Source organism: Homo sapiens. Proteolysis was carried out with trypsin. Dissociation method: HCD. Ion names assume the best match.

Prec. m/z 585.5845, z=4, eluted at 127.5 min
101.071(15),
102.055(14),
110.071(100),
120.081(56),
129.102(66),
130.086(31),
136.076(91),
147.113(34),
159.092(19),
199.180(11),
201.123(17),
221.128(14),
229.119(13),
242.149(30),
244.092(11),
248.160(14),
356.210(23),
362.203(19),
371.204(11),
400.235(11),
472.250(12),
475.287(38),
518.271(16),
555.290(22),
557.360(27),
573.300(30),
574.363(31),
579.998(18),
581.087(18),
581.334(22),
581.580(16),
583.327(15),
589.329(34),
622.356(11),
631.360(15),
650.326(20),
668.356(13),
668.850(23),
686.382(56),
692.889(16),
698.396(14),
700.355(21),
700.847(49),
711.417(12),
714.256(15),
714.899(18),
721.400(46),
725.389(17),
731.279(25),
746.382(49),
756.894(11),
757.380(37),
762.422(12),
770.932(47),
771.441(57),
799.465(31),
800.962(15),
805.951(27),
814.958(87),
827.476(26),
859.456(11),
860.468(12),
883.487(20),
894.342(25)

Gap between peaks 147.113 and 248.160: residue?
The difference is 101.047, which corresponds to threonine (T), residue mass 101.048.

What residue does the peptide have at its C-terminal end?
Lysine [K].

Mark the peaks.
mz,ion
147.113,y1 +K
248.160,y2 +T
362.203,y3 +N
475.287,y4 +I
711.417,y6 +HV
356.210,y6 2+
692.889,y12 2+
721.400,y13 2+ +G
770.932,y14 2+ +V
827.476,y15 2+ +L
472.250,b4
573.300,b5 +T
686.382,b6 +L
799.465,b7 +L
400.235,b7 2+
714.899,b13 2+
771.441,b14 2+ +I
814.958,b15 2+ +S
883.487,b16 2+ +H
589.329,b16 3+
622.356,b17 3+ +V
129.102,y1-H2O
130.086,y1-NH3
762.422,y14-NH3 2+
555.290,b5-H2O
805.951,b15-H2O 2+
581.087,p-H2O 4+
581.334,p-NH3 4+
201.123,int(VT)
229.119,int(EV)
102.055,Imm-E
110.071,Imm-H
136.076,Imm-Y
581.580,p-NH3 4+ M+1

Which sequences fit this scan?
RSEVTLLVGPRYGISHVINTK
Confidence: almost certain, 99%
Likely co-fragmented peptide: KDDEENYLDLFSHK [z=3] - y3 371.204, y4 518.271, b6 731.279, y6 746.382, b7 894.342